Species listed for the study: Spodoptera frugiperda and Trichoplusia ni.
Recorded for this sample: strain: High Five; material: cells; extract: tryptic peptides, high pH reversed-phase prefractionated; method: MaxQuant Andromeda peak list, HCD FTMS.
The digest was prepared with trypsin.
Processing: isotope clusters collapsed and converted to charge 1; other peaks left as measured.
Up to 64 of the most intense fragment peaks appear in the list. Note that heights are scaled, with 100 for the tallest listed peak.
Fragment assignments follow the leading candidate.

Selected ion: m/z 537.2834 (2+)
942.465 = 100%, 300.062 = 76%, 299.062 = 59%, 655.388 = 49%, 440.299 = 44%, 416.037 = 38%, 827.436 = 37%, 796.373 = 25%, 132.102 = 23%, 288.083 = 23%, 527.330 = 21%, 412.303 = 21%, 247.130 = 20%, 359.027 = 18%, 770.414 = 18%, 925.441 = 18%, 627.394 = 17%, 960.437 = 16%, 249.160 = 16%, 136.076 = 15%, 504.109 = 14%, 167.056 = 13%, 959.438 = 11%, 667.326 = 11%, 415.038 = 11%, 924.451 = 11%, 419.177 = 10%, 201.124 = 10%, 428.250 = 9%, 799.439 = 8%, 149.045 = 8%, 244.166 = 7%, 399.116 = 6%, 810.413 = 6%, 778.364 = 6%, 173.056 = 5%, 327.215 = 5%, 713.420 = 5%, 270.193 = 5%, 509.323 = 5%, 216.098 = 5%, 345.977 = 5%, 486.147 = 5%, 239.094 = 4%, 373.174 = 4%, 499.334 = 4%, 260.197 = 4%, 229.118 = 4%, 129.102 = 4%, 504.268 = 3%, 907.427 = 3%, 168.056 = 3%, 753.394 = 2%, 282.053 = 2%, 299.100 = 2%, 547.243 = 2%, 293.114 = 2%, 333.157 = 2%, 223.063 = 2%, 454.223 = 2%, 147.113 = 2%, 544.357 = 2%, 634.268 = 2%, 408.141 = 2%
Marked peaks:
942.465: b9
655.388: b6
440.299: b4
827.436: b8
132.102: y1
288.083: internal-N[Deamidated]GD
527.330: b5
412.303: a4
247.130: y2
770.414: b7
925.441: b9-NH3
627.394: a6
924.451: b9-H2O
419.177: y4
201.124: internal-IS
799.439: a8
810.413: b8-NH3
173.056: internal-N[Deamidated]G
327.215: b3
270.193: b2
509.323: b5-H2O
216.098: internal-SQ
499.334: a5
229.118: y2-H2O
753.394: b7-NH3
634.268: y6
Top hit: RIGISQN[Deamidated]GDI, probability 99%
Modifications: deamidation on N7
Chemical formula: C44H76N14O17
Explained intensity: 53%
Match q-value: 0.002